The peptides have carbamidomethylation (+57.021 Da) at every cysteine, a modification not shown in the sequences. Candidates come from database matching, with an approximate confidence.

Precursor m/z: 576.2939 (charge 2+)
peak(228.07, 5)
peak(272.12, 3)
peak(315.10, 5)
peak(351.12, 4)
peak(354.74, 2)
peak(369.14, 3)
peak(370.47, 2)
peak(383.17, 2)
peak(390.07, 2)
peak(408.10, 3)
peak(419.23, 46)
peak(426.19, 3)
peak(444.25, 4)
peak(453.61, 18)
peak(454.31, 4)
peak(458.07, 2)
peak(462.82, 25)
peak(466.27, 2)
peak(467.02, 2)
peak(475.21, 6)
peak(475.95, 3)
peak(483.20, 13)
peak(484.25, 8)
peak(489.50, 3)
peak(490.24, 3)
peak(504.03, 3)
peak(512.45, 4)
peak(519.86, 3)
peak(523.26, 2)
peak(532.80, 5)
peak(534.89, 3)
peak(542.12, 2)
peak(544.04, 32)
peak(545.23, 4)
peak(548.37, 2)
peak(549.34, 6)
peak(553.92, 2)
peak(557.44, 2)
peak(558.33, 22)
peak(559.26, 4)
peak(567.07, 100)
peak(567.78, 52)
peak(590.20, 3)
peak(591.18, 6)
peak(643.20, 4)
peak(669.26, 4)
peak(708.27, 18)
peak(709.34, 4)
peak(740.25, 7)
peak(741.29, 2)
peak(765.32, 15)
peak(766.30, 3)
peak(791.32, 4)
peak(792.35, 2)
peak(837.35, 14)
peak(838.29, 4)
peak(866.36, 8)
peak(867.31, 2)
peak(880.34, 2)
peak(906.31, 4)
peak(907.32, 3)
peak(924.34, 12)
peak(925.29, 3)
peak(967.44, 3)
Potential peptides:
  SPTTGPQPNPR (high)
Mods: none
Molecular formula: C48H78N16O17
Calculated monoisotopic mass: 1150.5731 Da
Error: +0.1 ppm
Bond coverage: 6 of 10
Labelled peaks: 567.07 prec-H2O^2, 708.27 y6, 765.32 y7, 483.20 y4, 866.36 y8, 444.25 b5, 669.26 b7, 709.34 y6 13C, 272.12 y2, 426.19 b5-H2O, 967.44 y9, 880.34 b9, 867.31 y8 13C, 466.27 y4-NH3, 523.26 b6-H2O

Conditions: Conditions of this sample: run type: standard; material: synthetic tryptic peptide pool. Which instrument and fragmentation? Orbitrap Fusion ETD and CID. Expect fragment mass errors of up to 0.5 m/z. No biological sample was used; the peptides were synthesised.